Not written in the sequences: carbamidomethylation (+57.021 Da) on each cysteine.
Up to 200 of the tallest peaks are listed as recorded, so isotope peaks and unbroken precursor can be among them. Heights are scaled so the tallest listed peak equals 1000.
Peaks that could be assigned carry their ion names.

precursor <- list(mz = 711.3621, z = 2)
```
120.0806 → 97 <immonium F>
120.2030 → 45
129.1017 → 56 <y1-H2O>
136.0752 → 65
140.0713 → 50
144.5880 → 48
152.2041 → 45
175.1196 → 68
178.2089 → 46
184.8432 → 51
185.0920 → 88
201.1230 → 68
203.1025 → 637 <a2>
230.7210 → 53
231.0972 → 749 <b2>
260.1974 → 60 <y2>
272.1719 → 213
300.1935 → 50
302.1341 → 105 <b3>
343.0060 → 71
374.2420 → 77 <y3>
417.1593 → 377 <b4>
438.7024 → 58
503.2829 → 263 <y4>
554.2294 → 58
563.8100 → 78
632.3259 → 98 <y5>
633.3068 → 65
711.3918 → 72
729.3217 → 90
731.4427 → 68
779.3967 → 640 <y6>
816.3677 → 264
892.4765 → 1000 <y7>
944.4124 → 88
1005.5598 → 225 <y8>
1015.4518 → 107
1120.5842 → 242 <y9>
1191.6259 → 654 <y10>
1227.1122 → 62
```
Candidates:
* TEADILFEENLK (high)
Formula: C63H100N14O23
Theoretical neutral mass: 1420.7086 Da
Mass error: +0.8 ppm
Cleavages seen: 9 of 11
Protein: Cytochrome b5 reductase 4 isoform X1 (LOC113492580, A0A7E5VC72)
Protein positions: 581-592
Measured neutral mass: 1420.710 Da
Stretches of unproven order: T1-E2, L11-K12

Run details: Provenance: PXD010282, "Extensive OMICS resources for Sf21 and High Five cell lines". Species listed for the study: Spodoptera frugiperda and Trichoplusia ni. The sample: strain: High Five; material: cells; extract: tryptic peptides, high pH reversed-phase prefractionated; method: MaxQuant Andromeda peak list, HCD FTMS. The digesting enzyme was trypsin. Fragment peaks have been charge-reduced to 1+ wherever their charge could be determined.